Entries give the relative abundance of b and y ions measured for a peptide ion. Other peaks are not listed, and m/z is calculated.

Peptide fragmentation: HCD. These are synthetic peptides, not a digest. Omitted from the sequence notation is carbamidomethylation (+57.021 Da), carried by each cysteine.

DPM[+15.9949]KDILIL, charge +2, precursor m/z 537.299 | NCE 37
```text
132.102=58% (y1+)
213.087=8% (b2+)
245.186=38% (y2+)
302.126=3% (b5++)
358.668=10% (b6++)
360.122=17% (b3+)
488.217=47% (b4+)
603.244=58% (b5+)
716.328=100% (b6+)
829.412=49% (b7+)
942.496=3% (b8+)
```

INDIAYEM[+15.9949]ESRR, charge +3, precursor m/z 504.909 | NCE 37
```text
175.119=90% (y1+)
209.630=12% (y3++)
228.134=37% (b2+)
274.151=4% (y4++)
331.220=6% (y2+)
343.161=100% (b3+)
347.669=14% (y5++)
412.190=5% (y6++)
418.252=28% (y3+)
493.722=26% (y7++)
529.240=80% (y8++)
547.295=9% (y4+)
585.782=48% (y9++)
643.296=37% (y10++)
694.330=5% (y5+)
700.317=52% (y11++)
823.373=4% (y6+)
986.436=4% (y7+)
1057.473=4% (y8+)
```

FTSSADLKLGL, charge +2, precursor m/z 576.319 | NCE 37
```text
132.102=45% (y1+)
189.123=27% (y2+)
249.123=87% (b2+)
302.207=14% (y3+)
430.302=100% (y4+)
543.386=61% (y5+)
658.413=46% (y6+)
729.451=34% (y7+)
816.483=42% (y8+)
903.515=49% (y9+)
1004.562=12% (y10+)
```

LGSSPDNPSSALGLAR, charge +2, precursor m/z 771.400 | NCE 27
```text
171.113=6% (b2+)
175.119=4% (y1+)
246.156=7% (y2+)
258.145=4% (b3+)
345.177=6% (b4+)
359.240=2% (y3+)
416.262=17% (y4+)
436.253=3% (y9++)
493.275=3% (y10++)
529.346=8% (y5+)
557.257=7% (b6+)
599.315=80% (y12++)
600.383=9% (y6+)
642.831=23% (y13++)
671.299=7% (b7+)
686.347=5% (y14++)
687.415=8% (y7+)
714.857=5% (y15++)
774.447=9% (y8+)
855.384=1% (b9+)
871.500=100% (y9+)
985.543=23% (y10+)
1013.453=2% (b11+)
1100.569=12% (y11+)
1126.537=2% (b12+)
1197.622=60% (y12+)
1284.654=4% (y13+)
1371.686=1% (y14+)
1428.708=1% (y15+)
```

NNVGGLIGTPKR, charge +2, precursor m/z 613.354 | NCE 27
```text
175.119=6% (y1+)
229.093=67% (b2+)
303.214=1% (y2+)
328.162=34% (b3+)
385.183=5% (b4+)
392.756=1% (y7++)
400.267=20% (y3+)
421.266=1% (y8++)
442.204=3% (b5+)
449.777=4% (y9++)
499.311=16% (y10++)
501.314=5% (y4+)
526.298=1% (b11++)
555.289=8% (b6+)
556.333=7% (y11++)
558.336=41% (y5+)
668.373=5% (b7+)
671.420=29% (y6+)
784.504=7% (y7+)
826.442=2% (b9+)
841.525=16% (y8+)
898.547=100% (y9+)
997.615=24% (y10+)
```

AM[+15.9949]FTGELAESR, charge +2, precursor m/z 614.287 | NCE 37
```text
175.119=23% (y1+)
219.080=74% (b2+)
262.151=64% (y2+)
366.148=10% (b3+)
391.194=13% (y3+)
462.231=27% (y4+)
467.196=2% (b4+)
524.217=1% (b5+)
575.315=42% (y5+)
653.260=1% (b6+)
704.357=12% (y6+)
761.379=76% (y7+)
862.427=72% (y8+)
1009.495=100% (y9+)
```